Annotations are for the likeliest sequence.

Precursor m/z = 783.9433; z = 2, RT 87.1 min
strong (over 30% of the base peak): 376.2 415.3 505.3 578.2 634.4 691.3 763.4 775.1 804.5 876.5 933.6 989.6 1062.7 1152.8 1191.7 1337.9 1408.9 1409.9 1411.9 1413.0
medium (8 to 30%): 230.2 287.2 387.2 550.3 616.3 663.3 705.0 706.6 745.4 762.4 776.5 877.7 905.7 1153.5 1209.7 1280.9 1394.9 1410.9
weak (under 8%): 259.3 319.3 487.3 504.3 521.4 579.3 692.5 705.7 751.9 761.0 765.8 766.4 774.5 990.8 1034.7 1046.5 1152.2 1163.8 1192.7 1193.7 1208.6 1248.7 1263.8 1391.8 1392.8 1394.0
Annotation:
259.3,a_1
287.2,b_1
376.2,y_1
387.2,a_2
415.3,b_2
487.3,y_2-H2O
505.3,y_2
550.3,a_3
578.2,b_3
579.3,b_3 isotope
616.3,y_3-H2O
634.4,y_3
663.3,a_4
691.3,b_4
692.5,b_4 isotope
745.4,y_4-H2O
763.4,y_4
775.1,prec-H2O++
776.5,a_5
804.5,b_5
876.5,y_5
933.6,b_6
989.6,y_6
990.8,y_6 isotope
1034.7,a_7
1062.7,b_7
1152.8,y_7
1163.8,a_8
1191.7,b_8
1192.7,b_8 isotope
1263.8,y_8-NH3
1280.9,y_8
Candidate: [+229.1629]-GQYLLEEEK[+229.1629]
Match confidence: very strong
Elemental formula: C65[13C]8H117N13[15N]2O22
Theoretical neutral mass: 1565.8707 Da
Error: +0.9 ppm
Share of listed intensity explained: 69%
Bonds covered: 8 of 8
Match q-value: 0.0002
Source protein: Signal recognition particle subunit SRP68 (PAPYR_11330, A0ABQ8U6U6)
Position in protein: 151-159
Species: Paratrimastix pyriformis
Precursor neutral mass: 1565.872 Da

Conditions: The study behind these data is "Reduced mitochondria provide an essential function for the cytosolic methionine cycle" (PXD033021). The sample derives from Paratrimastix pyriformis. Recorded for this sample: material: cells; tmt channels: differential centrifugation subcellular fractions (LOPIT). Enzyme used for proteolysis: trypsin. The spectra come from Orbitrap Fusion, and fragmentation was by CID. Fragment tolerance: 0.5 m/z.